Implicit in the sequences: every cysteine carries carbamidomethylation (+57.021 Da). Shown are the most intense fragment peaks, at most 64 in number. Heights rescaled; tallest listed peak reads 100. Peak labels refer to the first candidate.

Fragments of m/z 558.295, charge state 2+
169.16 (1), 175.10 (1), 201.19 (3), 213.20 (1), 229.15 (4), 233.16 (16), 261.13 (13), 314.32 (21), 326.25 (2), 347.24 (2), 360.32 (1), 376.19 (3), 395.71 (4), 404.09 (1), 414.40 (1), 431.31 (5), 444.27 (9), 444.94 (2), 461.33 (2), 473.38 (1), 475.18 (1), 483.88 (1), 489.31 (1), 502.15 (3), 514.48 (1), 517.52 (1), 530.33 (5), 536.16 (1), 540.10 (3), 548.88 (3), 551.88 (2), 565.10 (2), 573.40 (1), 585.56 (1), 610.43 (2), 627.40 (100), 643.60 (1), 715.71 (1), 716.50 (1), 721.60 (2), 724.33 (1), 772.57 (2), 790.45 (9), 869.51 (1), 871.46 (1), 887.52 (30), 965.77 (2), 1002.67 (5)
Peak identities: 431.31 y(4) | 530.33 y(5) | 627.40 y(6) | 314.32 y(6) 2+ | 790.45 y(7) | 395.71 y(7) 2+ | 887.52 y(8) | 444.27 y(8) 2+ | 1002.67 y(9) | 229.15 b(2) | 326.25 b(3) | 610.43 y(6)-NH3 | 201.19 a(2) | 461.33 a(4)
Suggested sequence: IDPYPVAANR
Confidence: secure
Mods: none; Molecular formula: C50H78N14O15; Theoretical neutral mass: 1114.5771 Da; Intensity explained: 72%; Bond coverage: 6 of 9; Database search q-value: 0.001; Measured neutral mass: 1114.575 Da; Residues the ladder does not order: A7-R10

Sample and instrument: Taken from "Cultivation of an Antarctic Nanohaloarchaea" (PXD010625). Sample conditions: run type: fraction series; organism: Candidatus Nanohaloarchaeum antarcticus with Halorubrum lacusprofundi (enrichment co-culture); material: cells (whole cell protein extract); extract: SDS-PAGE gel slice, in-gel trypsin digest; fraction: gel slice 175-315 kDa. Protein digestion was performed with trypsin. The experiment used Orbitrap Fusion Lumos as its mass spectrometer. Fragment masses are of low resolution, good to about 0.5 m/z.